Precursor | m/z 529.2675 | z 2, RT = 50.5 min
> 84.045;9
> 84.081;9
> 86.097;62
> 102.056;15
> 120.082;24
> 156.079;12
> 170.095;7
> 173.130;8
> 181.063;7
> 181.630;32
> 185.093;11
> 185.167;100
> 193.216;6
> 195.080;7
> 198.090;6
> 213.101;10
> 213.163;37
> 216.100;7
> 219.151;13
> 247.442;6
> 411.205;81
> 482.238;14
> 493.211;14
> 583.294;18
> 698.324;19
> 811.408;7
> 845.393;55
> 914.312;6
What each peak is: 86.10: imm. L/I, 120.08: imm. F, 156.08: y1, 185.17: a2, 213.10: y2, 213.16: b2, 411.21: y4, 482.24: y5, 583.29: y6, 698.32: y7, 845.39: y8
Peptide call: IVFDTAPTGH
Match confidence: 0.99
Mods: none | Monoisotopic mass: 1056.5240 Da | Precursor error: -3.4 ppm | Backbone bonds with an ion: 7 of 9 | Neutral mass: 1056.520 Da | Stretches of unproven order: I1-V2, P7-T8

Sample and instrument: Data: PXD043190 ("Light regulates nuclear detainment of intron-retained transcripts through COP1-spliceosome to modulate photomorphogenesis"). Organism: Arabidopsis thaliana. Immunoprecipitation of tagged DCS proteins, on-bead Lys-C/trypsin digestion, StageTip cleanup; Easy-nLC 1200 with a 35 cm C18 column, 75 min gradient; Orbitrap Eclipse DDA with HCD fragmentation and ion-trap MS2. Sample conditions: genotype: DCS2 overexpression (YFP tag); treatment: immunoprecipitation bait DCS2 (YFP tag). The protease used was trypsin. Fragmentation by HCD.